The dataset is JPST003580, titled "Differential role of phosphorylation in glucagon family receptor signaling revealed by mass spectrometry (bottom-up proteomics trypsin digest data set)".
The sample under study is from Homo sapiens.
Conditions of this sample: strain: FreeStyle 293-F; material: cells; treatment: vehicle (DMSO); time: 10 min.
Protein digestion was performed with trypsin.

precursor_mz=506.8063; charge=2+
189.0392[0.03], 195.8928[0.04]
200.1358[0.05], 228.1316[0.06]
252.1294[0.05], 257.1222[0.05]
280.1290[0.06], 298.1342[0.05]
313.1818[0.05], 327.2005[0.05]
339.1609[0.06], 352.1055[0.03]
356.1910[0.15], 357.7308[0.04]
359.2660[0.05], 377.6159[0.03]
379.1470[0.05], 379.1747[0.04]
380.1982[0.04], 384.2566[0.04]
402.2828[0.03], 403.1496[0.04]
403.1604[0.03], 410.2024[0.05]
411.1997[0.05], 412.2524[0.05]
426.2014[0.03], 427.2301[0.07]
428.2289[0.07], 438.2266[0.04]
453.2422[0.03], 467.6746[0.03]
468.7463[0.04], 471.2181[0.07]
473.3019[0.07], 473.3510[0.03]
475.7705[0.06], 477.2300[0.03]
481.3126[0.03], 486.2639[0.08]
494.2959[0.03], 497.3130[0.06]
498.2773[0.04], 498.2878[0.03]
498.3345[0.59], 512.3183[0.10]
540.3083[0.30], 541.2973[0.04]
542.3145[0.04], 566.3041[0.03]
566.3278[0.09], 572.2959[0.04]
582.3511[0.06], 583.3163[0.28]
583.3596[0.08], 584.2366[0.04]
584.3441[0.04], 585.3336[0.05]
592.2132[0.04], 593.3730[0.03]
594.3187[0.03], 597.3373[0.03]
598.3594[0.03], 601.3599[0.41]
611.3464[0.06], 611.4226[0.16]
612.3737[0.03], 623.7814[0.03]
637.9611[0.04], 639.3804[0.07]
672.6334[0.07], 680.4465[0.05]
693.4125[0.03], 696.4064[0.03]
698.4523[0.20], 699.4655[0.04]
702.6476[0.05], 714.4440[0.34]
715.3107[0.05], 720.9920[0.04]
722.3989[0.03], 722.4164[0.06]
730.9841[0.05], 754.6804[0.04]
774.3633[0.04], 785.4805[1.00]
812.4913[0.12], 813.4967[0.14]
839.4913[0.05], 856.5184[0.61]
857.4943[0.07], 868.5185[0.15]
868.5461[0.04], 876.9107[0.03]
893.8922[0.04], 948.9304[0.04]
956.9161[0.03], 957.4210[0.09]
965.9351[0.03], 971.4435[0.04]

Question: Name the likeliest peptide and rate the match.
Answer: [+57.0215]-VAALQNLVK
Chance of being right: 90%
Runners-up: none in contention

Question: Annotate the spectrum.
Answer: a2 200.1358, b2 228.1316, internal-ALQ 313.1818, internal-NLV 327.2005, internal-LQN 356.1910, y6²⁺ 357.7308, y3 359.2660, a4 384.2566, b4 412.2524, y4 473.3019, p-NH3²⁺ 498.2878, b5 540.3083, y5 601.3599, y6 714.4440, y7 785.4805, y8-NH3 839.4913, y8 856.5184

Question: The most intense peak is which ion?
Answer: m/z 785.4805 is labelled y7, which refers to the last 7 residues (ALQNLVK), charge 1+.

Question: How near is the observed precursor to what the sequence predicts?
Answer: By calculation the m/z is 506.8111, which means an error of -9.5 ppm.